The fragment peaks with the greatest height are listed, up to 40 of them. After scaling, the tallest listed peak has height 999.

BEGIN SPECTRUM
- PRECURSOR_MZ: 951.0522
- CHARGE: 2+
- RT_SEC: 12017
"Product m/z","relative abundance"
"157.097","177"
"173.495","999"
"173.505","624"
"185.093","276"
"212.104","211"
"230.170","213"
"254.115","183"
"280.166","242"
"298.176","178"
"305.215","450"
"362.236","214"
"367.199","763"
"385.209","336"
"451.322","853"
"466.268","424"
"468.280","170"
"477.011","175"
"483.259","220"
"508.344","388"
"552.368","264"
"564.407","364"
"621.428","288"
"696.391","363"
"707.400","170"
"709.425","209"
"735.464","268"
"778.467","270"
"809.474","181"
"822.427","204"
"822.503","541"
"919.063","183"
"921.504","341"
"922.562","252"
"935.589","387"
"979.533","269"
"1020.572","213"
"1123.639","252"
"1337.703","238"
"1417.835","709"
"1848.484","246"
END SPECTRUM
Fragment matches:
- 451.322: y1
- 508.344: y2
- 621.428: y3
- 735.464: y4
- 822.503: y5
- 935.589: y6
- 1417.835: y12
- 709.425: y12^2+
- 185.093: b2
- 298.176: b3
- 385.209: b4
- 280.166: b3-18
- 367.199: b4-18
- 466.268: b5-18
- 157.097: a2
- 212.104: internal PGG
- 483.259: internal PGGSAL
- 305.215: whole tag
Proposed sequence: SPISVPGGSALISNLGK[TMTpro]
Certainty: 99%
Mods: a TMTpro tag on K17 | Molecular formula: C78[13C]7H146N20[15N]2O26 | Monoisotopic mass: 1900.0954 Da | Error: -2.9 ppm | Intensity explained: 52% | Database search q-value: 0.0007 | From protein: Host cell factor 1 (Hcfc1, Q61191) | Residues: 666-682 | Neutral mass: 1900.090 Da | Residues whose order the peaks leave open: S1-P2, P6-L11

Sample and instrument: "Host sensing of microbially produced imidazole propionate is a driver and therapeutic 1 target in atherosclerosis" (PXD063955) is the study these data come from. This sample is of Mus musculus origin. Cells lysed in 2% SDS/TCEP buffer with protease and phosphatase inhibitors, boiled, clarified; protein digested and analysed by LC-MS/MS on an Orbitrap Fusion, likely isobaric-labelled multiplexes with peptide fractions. Cleavage enzyme: trypsin. Instrument = Orbitrap Fusion; fragmentation = HCD.